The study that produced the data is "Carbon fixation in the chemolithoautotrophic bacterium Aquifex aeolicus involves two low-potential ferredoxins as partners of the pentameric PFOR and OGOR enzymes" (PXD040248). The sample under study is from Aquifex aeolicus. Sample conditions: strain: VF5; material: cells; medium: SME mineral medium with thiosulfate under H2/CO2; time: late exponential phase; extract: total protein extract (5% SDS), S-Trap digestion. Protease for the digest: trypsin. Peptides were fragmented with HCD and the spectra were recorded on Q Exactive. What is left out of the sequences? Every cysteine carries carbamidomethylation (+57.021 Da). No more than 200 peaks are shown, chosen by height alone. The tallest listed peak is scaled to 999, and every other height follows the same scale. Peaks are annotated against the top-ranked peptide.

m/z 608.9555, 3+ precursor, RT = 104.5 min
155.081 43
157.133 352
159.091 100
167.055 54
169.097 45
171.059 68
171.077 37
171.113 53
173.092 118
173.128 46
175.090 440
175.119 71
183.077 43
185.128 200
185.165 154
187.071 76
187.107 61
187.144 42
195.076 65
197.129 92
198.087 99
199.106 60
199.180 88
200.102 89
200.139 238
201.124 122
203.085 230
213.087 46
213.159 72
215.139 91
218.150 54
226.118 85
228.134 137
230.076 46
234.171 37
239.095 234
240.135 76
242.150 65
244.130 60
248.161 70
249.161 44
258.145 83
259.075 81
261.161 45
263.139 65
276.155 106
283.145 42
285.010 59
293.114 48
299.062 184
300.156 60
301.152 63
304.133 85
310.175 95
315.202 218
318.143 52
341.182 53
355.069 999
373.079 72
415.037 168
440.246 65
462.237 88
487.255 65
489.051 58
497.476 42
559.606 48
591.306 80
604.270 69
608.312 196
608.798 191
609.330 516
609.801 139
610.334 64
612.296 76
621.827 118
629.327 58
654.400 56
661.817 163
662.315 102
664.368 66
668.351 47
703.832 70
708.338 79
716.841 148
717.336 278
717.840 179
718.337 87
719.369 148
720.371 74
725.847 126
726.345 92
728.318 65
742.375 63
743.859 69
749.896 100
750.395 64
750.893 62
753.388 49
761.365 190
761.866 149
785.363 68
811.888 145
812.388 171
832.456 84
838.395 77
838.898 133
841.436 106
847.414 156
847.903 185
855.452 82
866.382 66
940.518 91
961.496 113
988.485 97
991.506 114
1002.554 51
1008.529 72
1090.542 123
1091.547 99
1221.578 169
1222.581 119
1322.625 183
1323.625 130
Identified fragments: 175.090 -> a2; 717.336 -> y11-NH3^2; 203.085 -> b2; 761.365 -> y12^2; 1322.625 -> y10; 717.840 -> y11-NH3^2 isotope; 812.388 -> y13^2 isotope; 1221.578 -> y9; 661.817 -> y10^2; 847.414 -> y14^2; 761.866 -> y12^2 isotope; 716.841 -> y11-H2O^2; 719.369 -> y5; 811.888 -> y13^2; 838.898 -> y14-NH3^2; 1323.625 -> y10 isotope; 725.847 -> y11^2; 1090.542 -> y8; 1222.581 -> y9 isotope; 961.496 -> y7; 276.155 -> y2; 662.315 -> y10^2 isotope; 159.091 -> imm W; 1091.547 -> y8 isotope; 726.345 -> y11^2 isotope; 462.237 -> y3; 718.337 -> y11-NH3^2 2nd isotope; 226.118 -> ATA-H2O internal; 304.133 -> b3; 832.456 -> y6; 258.145 -> y2-H2O; 838.395 -> y14-H2O^2; 720.371 -> y5 isotope; 604.270 -> b6; 301.152 -> TAQ internal; 244.130 -> ATA internal
Assignment: MATAQTMEELKEWEK (99%)
Mods: none; Formula: C78H125N19O27S2; Theoretical neutral mass: 1823.8434 Da; Share of listed intensity explained: 35%; Cleavages seen: 12 of 14; Protein: ATP synthase epsilon chain (atpC, O66903); Position in protein: 102-116; Order not fixed by the main ion series: K11-E12, E14-K15